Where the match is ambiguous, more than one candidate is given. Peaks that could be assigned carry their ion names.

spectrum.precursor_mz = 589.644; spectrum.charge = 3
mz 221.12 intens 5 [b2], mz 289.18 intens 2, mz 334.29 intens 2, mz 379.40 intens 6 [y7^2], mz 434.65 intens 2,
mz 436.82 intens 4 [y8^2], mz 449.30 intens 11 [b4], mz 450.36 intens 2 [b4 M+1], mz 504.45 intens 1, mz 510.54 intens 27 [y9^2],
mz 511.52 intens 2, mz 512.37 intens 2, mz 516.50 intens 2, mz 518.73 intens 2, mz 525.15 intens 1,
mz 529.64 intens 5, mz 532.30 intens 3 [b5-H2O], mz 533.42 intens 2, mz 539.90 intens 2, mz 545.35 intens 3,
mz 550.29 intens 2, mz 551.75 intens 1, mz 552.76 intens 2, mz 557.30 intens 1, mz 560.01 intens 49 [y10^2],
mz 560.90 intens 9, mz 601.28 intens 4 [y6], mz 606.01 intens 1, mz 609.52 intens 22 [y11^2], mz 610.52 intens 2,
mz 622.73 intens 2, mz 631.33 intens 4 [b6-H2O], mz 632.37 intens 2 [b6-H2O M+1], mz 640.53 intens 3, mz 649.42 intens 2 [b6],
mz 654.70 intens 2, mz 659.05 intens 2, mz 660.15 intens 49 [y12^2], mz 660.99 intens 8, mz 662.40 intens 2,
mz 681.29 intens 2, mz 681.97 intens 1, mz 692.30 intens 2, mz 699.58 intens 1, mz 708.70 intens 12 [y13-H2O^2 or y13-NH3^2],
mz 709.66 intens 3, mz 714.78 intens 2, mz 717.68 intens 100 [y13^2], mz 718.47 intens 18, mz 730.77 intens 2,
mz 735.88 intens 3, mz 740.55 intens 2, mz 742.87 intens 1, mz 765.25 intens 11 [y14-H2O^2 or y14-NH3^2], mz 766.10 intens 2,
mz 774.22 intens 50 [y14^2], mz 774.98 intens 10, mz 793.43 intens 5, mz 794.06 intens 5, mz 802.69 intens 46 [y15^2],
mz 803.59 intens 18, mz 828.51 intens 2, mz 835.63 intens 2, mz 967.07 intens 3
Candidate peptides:
- YGLDTVVFDRGNAALR (confident, 99%)
PTMs: none
Theoretical neutral mass: 1765.9111 Da
Backbone bonds with an ion: 10 of 15
Observed mass: 1765.910 Da
Residues whose order the peaks leave open: G11-R16

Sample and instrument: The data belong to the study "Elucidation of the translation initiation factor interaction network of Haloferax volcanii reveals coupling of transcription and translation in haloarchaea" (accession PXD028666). Derived from Haloferax volcanii. Peptides were produced with trypsin as the protease. The spectra come from LTQ Orbitrap Velos, and fragmentation was by CID. Low-resolution MS/MS; allow 0.5 m/z on fragment masses.